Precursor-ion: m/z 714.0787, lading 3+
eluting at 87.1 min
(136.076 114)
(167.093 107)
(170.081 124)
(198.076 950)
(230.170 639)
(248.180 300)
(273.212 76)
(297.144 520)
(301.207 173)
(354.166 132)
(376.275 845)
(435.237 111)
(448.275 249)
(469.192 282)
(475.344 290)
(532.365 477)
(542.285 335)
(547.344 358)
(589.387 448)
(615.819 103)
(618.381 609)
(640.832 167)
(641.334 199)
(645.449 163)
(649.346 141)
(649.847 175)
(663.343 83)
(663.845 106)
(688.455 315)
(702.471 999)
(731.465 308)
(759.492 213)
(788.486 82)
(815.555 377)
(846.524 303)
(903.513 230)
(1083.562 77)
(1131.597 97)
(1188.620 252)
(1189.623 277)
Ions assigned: y5 (702.471), y1 (376.275), intact tag (230.170), b4 (618.381), y3 (532.365), y6 (815.555), b3 (547.344), b5 (731.465), y2 (475.344), b10 13C (1189.623), b10 (1188.620), b2 (448.275), b7 (903.513), b1 (301.207), y4 (645.449), b11^2+ 13C (663.845), b9 (1131.597), b11^2+ (663.343), b6 (788.486), a1 (273.212)
Rank 1: (+229.16)-AFVAIGDNNGHIGLGVK(+229.16) (99%)
Modified residues: a TMT 6/10/11-plex tag on the N-terminus and a TMT 6/10/11-plex tag on K17
Chemical formula: C91[13C]8H160N24[15N]2O26
Theoretical neutral mass: 2139.2206 Da
Intensity explained: 57%
Cleavages seen: 15 of 16
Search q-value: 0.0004
Protein: Small ribosomal subunit protein uS5 (RpS2, P31009)
Position in protein: 109-125
Organism: Drosophila melanogaster
Residues whose order the peaks leave open: none

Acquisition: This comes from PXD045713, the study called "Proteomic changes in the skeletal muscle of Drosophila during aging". The material is from Drosophila melanogaster. Experimental condition: run type: fraction series; strain: w1118; material: thorax (skeletal muscle), male; mixed conditions: age 1 week and 8 weeks; fraction: 8. Peptides were generated by digestion with trypsin. Instrument and fragmentation method: Orbitrap Fusion, HCD.